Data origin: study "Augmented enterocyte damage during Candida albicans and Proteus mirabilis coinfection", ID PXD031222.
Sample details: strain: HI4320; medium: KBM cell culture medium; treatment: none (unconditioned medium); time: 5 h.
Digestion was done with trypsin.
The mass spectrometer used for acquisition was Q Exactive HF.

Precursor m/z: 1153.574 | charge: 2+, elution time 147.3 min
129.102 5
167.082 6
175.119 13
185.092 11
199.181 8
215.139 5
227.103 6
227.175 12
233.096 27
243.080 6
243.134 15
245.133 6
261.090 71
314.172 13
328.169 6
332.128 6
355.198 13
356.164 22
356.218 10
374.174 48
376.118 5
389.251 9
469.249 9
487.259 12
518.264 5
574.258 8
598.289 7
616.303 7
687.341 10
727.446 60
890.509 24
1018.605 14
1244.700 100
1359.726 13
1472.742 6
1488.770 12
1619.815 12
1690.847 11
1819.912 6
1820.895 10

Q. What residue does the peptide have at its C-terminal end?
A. It is arginine (R).

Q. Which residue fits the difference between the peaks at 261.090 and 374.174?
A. The observed gap, 113.084, agrees with the residue mass of leucine or isoleucine (L/I), 113.084.

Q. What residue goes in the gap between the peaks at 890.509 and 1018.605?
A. Gap of 128.096 observed, consistent with residue mass 128.095 for lysine (K).

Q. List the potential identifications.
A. EMLLEAMEDPEKYPQLTIR
Conf.: 0.99

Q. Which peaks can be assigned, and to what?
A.
175.119: y1
389.251: y3
727.446: y6
890.509: y7
1018.605: y8
1244.700: y10
1359.726: y11
1488.770: y12
1619.815: y13
1690.847: y14
261.090: b2
374.174: b3
487.259: b4
616.303: b5
687.341: b6
243.080: b2-H2O
356.164: b3-H2O
469.249: b4-H2O
598.289: b5-H2O
233.096: a2
199.181: int(LL-CO)
215.139: int(LT)
227.103: int(PE)
227.175: int(LL)
243.134: int(LE)
245.133: int(ML)
314.172: int(LEA)
332.128: int(EAM)
355.198: int(PEK)
356.218: int(LLE)
376.118: int(MED)
518.264: int(PEKY)

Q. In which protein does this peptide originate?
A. Formate acetyltransferase (pflB, B4EV98, Proteus mirabilis), residues 714 to 732.